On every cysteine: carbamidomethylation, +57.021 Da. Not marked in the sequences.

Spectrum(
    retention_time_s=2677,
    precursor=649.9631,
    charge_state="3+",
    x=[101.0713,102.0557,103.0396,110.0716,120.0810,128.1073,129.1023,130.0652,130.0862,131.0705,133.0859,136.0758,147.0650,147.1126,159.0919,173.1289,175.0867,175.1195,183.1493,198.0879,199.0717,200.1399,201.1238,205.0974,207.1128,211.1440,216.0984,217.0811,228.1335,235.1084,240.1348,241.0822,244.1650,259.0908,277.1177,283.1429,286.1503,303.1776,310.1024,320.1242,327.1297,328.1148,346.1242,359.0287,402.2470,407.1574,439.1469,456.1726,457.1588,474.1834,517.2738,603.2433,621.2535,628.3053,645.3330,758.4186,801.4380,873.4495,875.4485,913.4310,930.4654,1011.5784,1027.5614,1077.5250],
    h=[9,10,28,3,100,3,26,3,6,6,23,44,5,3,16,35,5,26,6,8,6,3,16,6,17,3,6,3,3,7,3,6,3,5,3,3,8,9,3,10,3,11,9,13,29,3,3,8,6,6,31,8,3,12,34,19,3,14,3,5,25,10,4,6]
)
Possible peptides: {"QSEEFYSFGDLQDVQR": "99%"}
Mods: none
Bond coverage: 12 of 15
From protein: Dynein axonemal heavy chain 7 (DNAH7, Q8WXX0)
Residues: 702-717
Taxon: Homo sapiens
Measured neutral mass: 1946.867 Da
Order taken from the database: Q1-S2, Y6-S7
Ions assigned: a(1) = 101.0713, Imm-E = 102.0557, Imm-F = 120.0810, Imm-Y = 136.0758, y(1) = 175.1195, b(2)-H2O = 198.0879, b(2)-NH3 = 199.0717, internal-VQ-CO = 200.1399, internal-FG = 205.0974, internal-SF-CO = 207.1128, b(2) = 216.0984, internal-SE = 217.0811, internal-VQ = 228.1335, internal-SF = 235.1084, internal-EE-H2O = 241.0822, internal-EE = 259.0908, internal-EF = 277.1177, y(2)-NH3 = 286.1503, y(2) = 303.1776, internal-FGD = 320.1242, b(3)-H2O = 327.1297, b(3)-NH3 = 328.1148, internal-SEE = 346.1242, y(3) = 402.2470, internal-SFGD = 407.1574, b(4)-H2O = 456.1726, b(4)-NH3 = 457.1588, b(4) = 474.1834, y(4) = 517.2738, b(5)-H2O = 603.2433, b(5) = 621.2535, y(5)-NH3 = 628.3053, y(5) = 645.3330, y(6) = 758.4186, y(7) = 873.4495, y(8)-NH3 = 913.4310, y(8) = 930.4654, y(9) = 1077.5250

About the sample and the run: Species of origin: Homo sapiens. Recorded for this sample: material: ejaculated spermatozoa. Cleavage enzyme: trypsin. The technique used to fragment the peptides was HCD.